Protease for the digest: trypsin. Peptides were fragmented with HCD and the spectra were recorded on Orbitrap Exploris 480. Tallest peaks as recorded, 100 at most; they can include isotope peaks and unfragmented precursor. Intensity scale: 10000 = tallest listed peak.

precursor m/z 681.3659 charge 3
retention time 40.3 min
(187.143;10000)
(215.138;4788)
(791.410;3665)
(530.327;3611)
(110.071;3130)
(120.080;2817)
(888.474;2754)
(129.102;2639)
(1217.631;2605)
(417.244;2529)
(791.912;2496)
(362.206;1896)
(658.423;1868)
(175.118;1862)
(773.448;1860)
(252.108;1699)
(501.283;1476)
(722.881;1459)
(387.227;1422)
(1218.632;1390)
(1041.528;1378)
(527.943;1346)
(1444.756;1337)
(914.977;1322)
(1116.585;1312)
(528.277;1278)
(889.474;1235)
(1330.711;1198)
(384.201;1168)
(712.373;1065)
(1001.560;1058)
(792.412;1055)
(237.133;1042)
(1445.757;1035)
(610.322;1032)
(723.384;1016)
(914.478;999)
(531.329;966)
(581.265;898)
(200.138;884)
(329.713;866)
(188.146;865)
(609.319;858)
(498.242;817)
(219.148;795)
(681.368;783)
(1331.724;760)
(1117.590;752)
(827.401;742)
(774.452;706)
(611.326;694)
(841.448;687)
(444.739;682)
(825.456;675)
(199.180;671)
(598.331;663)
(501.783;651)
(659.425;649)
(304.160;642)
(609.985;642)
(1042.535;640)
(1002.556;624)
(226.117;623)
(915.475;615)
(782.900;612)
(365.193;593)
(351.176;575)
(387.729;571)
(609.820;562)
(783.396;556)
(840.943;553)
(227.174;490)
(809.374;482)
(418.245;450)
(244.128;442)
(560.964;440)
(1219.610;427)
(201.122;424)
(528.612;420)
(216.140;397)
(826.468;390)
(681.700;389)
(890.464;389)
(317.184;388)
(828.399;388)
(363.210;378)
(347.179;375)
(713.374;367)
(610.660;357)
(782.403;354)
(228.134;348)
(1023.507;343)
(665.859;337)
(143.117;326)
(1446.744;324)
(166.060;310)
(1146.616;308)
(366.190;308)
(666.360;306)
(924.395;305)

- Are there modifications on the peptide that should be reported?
  No modification to report.

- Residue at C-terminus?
  Residue: arginine (R).

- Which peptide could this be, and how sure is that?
  TLFVHNITDIDDKIIER
Posterior probability: 99%

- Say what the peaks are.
  * 110.071 = imm. H
* 120.080 = imm. F
* 175.118 = y1
* 187.143 = a2
* 188.146 = a2 13C
* 199.180 = int. II-CO
* 200.138 = int. NI-CO
* 215.138 = b2
* 216.140 = b2 13C
* 227.174 = int. II
* 228.134 = int. NI
* 237.133 = int. VH
* 244.128 = int. DK
* 252.108 = int. HN
* 304.160 = y2
* 329.713 = y5 2+
* 351.176 = int. VHN
* 362.206 = b3
* 363.210 = b3 13C
* 365.193 = int. HNI
* 384.201 = int. FVH
* 387.227 = y6 2+
* 387.729 = y6 2+ 13C
* 417.244 = y3
* 418.245 = y3 13C
* 444.739 = y7 2+
* 498.242 = int. FVHN
* 501.283 = y8 2+
* 501.783 = y8 2+ 13C
* 530.327 = y4
* 531.329 = y4 13C
* 560.964 = y14 3+
* 598.331 = b5
* 609.319 = y10 2+
* 609.820 = y10 2+ 13C
* 609.985 = y15 3+
* 610.322 = y15 3+ 13C
* 610.660 = y15 3+ 13C2
* 658.423 = y5
* 659.425 = y5 13C
* 665.859 = y11 2+
* 666.360 = y11 2+ 13C
* 681.368 = precursor 3+
* 681.700 = precursor 3+ 13C
* 712.373 = b6
* 713.374 = b6 13C
* 722.881 = y12 2+
* 723.384 = y12 2+ 13C
* 773.448 = y6
* 774.452 = y6 13C
* 782.403 = y13-H2O 2+
* 782.900 = y13-NH3 2+
* 783.396 = y13-NH3 2+ 13C
* 791.410 = y13 2+
* 791.912 = y13 2+ 13C
* 792.412 = y13 2+ 13C2
* 825.456 = b7
* 840.943 = y14 2+
* 841.448 = y14 2+ 13C
* 888.474 = y7
* 889.474 = y7 13C
* 914.478 = y15 2+
* 914.977 = y15 2+ 13C
* 915.475 = y15 2+ 13C2
* 1001.560 = y8
* 1002.556 = y8 13C
* 1041.528 = b9
* 1042.535 = b9 13C
* 1116.585 = y9
* 1117.590 = y9 13C
* 1217.631 = y10
* 1218.632 = y10 13C
* 1330.711 = y11
* 1331.724 = y11 13C
* 1444.756 = y12
* 1445.757 = y12 13C